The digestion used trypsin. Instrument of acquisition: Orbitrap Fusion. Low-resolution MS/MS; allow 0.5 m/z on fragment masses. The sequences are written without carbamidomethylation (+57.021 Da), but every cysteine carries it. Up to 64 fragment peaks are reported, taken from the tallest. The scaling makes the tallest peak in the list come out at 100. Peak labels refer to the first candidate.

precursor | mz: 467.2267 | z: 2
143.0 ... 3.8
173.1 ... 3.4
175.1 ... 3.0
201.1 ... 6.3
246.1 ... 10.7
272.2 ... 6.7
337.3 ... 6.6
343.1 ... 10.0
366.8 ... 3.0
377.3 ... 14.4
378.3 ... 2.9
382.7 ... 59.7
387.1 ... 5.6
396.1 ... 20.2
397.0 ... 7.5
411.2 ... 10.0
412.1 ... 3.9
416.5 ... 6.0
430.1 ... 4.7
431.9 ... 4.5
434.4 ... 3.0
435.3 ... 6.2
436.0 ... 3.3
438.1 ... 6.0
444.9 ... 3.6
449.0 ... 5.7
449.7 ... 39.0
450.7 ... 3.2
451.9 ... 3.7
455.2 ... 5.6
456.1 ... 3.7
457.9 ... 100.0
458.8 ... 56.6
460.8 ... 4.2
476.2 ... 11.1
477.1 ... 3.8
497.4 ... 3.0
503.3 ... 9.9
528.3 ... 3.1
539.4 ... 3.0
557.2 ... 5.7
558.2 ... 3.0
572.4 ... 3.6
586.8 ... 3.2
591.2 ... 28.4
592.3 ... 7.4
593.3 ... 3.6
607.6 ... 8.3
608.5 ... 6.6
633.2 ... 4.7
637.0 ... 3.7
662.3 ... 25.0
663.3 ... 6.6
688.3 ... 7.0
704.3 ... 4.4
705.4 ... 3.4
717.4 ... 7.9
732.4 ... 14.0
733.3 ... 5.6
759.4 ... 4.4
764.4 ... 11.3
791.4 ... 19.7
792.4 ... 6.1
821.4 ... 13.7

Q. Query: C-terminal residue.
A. R, that is, arginine.

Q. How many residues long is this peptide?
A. Residue count: 9.

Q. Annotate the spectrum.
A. 175.1 is y_1 | 246.1 is y_2 | 377.3 is y_3 | 476.2 is y_4 | 591.2 is y_5 | 662.3 is y_6 | 791.4 is y_7 | 396.1 is y_7²⁺ | 143.0 is b_2 | 272.2 is b_3 | 343.1 is b_4 | 557.2 is b_6 | 688.3 is b_7 | 759.4 is b_8 | 457.9 is p-H2O²⁺ | 378.3 is y_3+i | 477.1 is y_4+i | 592.3 is y_5+i | 663.3 is y_6+i | 792.4 is y_7+i

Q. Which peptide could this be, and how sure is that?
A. AAEADVMAR - firm, 99%

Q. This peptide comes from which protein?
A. ATP-dependent Clp protease proteolytic subunit (KP509_32G040700, A0A8T2QSP6), residues 86 to 94.

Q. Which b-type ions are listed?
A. b2, b3, b4, b6, b7 and b8.

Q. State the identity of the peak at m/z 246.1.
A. The m/z 246.1 peak is y_2, meaning the last 2 residues (AR), charge 1+.